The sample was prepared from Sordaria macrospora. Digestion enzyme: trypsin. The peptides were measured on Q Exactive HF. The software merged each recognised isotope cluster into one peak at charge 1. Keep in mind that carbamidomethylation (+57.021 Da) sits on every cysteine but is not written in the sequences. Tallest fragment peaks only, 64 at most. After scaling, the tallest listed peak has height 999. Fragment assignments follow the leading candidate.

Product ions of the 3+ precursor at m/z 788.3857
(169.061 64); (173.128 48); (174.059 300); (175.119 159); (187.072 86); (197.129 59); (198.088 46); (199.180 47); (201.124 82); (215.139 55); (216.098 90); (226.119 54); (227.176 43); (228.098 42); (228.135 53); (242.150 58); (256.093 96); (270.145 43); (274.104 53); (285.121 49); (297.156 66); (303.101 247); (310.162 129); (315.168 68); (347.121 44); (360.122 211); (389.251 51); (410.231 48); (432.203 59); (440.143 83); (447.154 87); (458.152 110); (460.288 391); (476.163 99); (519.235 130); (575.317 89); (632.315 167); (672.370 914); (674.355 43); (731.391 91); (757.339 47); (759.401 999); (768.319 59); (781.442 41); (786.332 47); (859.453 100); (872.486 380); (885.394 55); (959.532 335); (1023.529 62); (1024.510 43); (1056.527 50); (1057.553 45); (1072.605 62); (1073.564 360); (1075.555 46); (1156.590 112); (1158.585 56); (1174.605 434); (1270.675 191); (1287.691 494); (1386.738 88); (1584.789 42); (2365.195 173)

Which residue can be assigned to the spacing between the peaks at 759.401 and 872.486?
Difference 113.085, in line with leucine or isoleucine (L/I) (residue mass 113.084).

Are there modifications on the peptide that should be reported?
Yes, it bears acetylation on the N-terminus.

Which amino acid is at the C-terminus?
Arginine [R].

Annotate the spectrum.
| m/z | ion |
|---|---|
| 169.061 | int. EG-H2O |
| 173.128 | int. TV-CO |
| 174.059 | b1 |
| 175.119 | y1 |
| 187.072 | int. EG |
| 197.129 | int. LT-H2O |
| 198.088 | int. NT-H2O |
| 201.124 | int. TV |
| 215.139 | int. LT |
| 216.098 | int. NT |
| 228.135 | int. IN |
| 256.093 | int. EGS-H2O |
| 274.104 | int. EGS |
| 297.156 | int. NTV-H2O |
| 303.101 | b2 |
| 315.168 | int. NTV |
| 347.121 | int. GSSD |
| 360.122 | b3 |
| 389.251 | y3 |
| 447.154 | b4 |
| 460.288 | y4 |
| 575.317 | y5 |
| 672.370 | y6 |
| 759.401 | y7 |
| 872.486 | y8 |
| 1056.527 | y10-NH3 |
| 1073.564 | y10 |
| 1156.590 | y11-H2O |
| 1174.605 | y11 |
| 1270.675 | y12-NH3 |
| 1287.691 | y12 |

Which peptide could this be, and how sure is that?
(ac)-MEGSSDINTVLTNSLSPDATLR [near certain]

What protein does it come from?
Importin-95 (SMACR_05454, A0A8S8ZI08), residues 1 to 22.

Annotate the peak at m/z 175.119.
m/z 175.119 = y1; the last residue (R), charge 1+.

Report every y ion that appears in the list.
y1, y3, y4, y5, y6, y7, y8, y10, y11 and y12.

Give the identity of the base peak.
The signal at m/z 759.401 is annotated y7: the last 7 residues (SPDATLR), charge 1+.